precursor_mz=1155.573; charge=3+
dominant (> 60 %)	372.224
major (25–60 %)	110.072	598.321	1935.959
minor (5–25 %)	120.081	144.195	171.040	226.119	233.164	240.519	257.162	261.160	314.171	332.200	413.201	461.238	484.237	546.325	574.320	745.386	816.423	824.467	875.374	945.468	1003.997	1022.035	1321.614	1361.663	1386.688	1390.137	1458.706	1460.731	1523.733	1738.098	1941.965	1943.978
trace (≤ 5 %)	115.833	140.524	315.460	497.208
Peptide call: IFAELLHEGTQFHPSLDAPSETVEAFPEPQK
Probability correct: 0.99
Competing matches: nothing close
Chemical formula: C158H234N38O50
Share of listed intensity explained: 82%
Source protein: Uncharacterized protein YqaP (yqaP, P45913)
Organism: Bacillus subtilis
Measured neutral mass: 3463.697 Da
Peak annotations: 110.072 is imm H, 120.081 is imm F, 226.119 is PQ internal, 233.164 is a2, 257.162 is y2-H2O, 261.160 is b2, 314.171 is AEL internal, 332.200 is b3, 372.224 is y3, 413.201 is PSLD internal, 461.238 is b4, 484.237 is y4-NH3, 546.325 is a5, 574.320 is b5, 598.321 is y5, 745.386 is y6, 816.423 is y7, 824.467 is b7, 945.468 is y8, 1003.997 is b18++, 1361.663 is y12, 1386.688 is b12, 1458.706 is y13, 1935.959 is b17, 1941.965 is y18

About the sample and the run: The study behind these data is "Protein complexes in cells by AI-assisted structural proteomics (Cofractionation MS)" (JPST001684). Sample from Bacillus subtilis subsp. subtilis str. 168. Sample details: strain: 168. Enzyme used for proteolysis: trypsin. Data acquired on Q Exactive.